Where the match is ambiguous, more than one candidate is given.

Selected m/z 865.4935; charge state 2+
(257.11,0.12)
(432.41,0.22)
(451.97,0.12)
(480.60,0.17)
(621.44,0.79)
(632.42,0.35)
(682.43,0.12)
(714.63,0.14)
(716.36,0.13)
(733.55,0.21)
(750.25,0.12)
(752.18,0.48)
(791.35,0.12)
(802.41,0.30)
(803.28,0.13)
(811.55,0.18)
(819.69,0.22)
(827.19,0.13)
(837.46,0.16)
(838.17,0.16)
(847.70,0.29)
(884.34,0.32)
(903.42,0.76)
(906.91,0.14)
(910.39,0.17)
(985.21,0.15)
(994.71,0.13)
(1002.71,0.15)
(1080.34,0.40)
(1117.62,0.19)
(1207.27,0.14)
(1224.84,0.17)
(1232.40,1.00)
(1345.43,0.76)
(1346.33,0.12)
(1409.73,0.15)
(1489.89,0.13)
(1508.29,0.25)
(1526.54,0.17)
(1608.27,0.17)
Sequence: TIGIIDDVTGLSLEVGK 0.90
Modifications: none; Molecular formula: C76H132N18O27; Theoretical neutral mass: 1728.9509 Da; Error: +12.4 ppm; Intensity explained: 45%; Source protein: Pyruvate:ferredoxin oxidoreductase (nifJ_3, A0A136WEC6); Position in protein: 391-407; Taxon: Anaerotignum neopropionicum; Neutral mass: 1728.972 Da
Fragment annotation: {"y4": 432.41, "y6": 632.42, "y8": 802.41, "y9": 903.42, "y10": 1002.71, "y11": 1117.62, "y12": 1232.40, "y13": 1345.43, "b8": 827.19, "b15": 1526.54, "b9-H2O": 910.39, "b14-H2O": 1409.73, "y8 M+1": 803.28, "y13 M+1": 1346.33}

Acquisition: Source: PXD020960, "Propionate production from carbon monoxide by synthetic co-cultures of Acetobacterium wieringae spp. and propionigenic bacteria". Organisms in this study: Acetobacterium wieringae and Anaerotignum neopropionicum DSM 3847. Experimental condition: strain: Acetobacterium wieringae strain JM + Anaerotignum neopropionicum DSM 3847; material: cell pellet; treatment: carbon monoxide with 20 mM acetate; medium: basal medium with 1 mM formate, 0.1 g/L yeast extract, 20 mM acetate, CO/N2/CO2 (50:30:20) headspace; time: day 15; extract: SDS lysate, in-gel trypsin digest; fraction: gel slice 1. Protein cleavage by trypsin. The fragmentation method was CID, and the measurements were made on LTQ Orbitrap. MS2 resolution: low (0.5 m/z tolerance).